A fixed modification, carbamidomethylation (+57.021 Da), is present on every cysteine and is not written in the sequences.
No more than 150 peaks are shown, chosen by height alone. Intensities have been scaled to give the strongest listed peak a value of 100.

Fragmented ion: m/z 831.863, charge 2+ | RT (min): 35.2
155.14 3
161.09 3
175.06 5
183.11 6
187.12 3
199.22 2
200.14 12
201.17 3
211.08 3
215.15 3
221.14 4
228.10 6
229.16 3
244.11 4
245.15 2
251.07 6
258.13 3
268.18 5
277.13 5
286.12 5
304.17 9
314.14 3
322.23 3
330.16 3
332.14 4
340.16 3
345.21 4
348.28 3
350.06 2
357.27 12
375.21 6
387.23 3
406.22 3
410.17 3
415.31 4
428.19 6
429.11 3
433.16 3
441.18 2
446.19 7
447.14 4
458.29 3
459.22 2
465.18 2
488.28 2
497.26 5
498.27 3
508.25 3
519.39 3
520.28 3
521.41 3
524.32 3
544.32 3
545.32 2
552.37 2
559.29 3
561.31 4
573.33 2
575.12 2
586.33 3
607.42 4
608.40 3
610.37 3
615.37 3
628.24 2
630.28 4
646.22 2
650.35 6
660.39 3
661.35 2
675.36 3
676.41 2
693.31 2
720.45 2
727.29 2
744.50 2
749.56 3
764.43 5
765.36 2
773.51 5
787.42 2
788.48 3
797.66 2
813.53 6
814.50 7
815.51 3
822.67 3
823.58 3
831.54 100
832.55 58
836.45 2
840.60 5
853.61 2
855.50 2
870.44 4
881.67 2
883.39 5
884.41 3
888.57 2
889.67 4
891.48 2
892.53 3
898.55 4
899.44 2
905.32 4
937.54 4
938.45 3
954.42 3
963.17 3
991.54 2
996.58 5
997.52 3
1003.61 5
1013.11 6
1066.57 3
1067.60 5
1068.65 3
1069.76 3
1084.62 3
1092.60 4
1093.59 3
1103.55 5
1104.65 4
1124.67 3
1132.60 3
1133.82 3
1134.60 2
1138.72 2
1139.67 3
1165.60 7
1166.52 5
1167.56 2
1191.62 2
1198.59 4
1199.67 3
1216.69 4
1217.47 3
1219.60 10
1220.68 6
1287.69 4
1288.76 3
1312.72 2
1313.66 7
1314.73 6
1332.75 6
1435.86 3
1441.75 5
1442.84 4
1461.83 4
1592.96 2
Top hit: no confident match

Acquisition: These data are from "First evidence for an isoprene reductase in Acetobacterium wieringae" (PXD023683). Experimental condition: organism: enrichment culture (Acetobacterium wieringae and Comamonas sp.); material: cells; medium: H2/bicarbonate minimal medium; treatment: isoprene; time: 10 days. enzyme=trypsin. Note that the data were acquired on Orbitrap Fusion Lumos with HCD fragmentation. Low-resolution MS/MS; allow 0.5 m/z on fragment masses.